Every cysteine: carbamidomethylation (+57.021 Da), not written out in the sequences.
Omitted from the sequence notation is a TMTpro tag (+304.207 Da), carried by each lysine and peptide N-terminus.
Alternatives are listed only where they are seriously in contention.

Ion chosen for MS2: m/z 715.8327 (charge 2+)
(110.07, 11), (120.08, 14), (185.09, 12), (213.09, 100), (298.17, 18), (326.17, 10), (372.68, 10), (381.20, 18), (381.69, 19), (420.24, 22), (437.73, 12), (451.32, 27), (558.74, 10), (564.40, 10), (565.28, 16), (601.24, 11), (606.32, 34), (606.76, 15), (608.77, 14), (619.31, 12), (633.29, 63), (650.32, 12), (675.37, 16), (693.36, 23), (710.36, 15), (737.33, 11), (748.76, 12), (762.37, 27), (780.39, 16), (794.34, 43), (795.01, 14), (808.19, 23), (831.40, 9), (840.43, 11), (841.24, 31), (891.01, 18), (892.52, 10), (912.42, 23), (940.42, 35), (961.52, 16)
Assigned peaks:
120.08,imm. F
326.17,internal PDI
420.24,b1
606.32,b2
693.36,b3
762.37,b4-H2O
780.39,b4
912.42,a5
940.42,b5
Sequence: DWSSCPDIF - high
Formula: C58[13C]7H92N12[15N]2O20S
Error: -0.0 ppm
Bonds covered: 5 of 8
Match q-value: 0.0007
Neutral mass: 1429.651 Da
Order not fixed by the main ion series: P6-F9

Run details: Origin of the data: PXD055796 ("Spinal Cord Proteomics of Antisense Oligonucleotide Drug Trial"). The origin of the sample is Homo sapiens. Experimental condition: run type: fraction series; material: spinal cord tissue; extract: high-pH reversed-phase peptide fraction; fraction: 60. Digestion was done with trypsin. The peptide ions were fragmented by HCD; the mass spectrometer was Orbitrap Astral.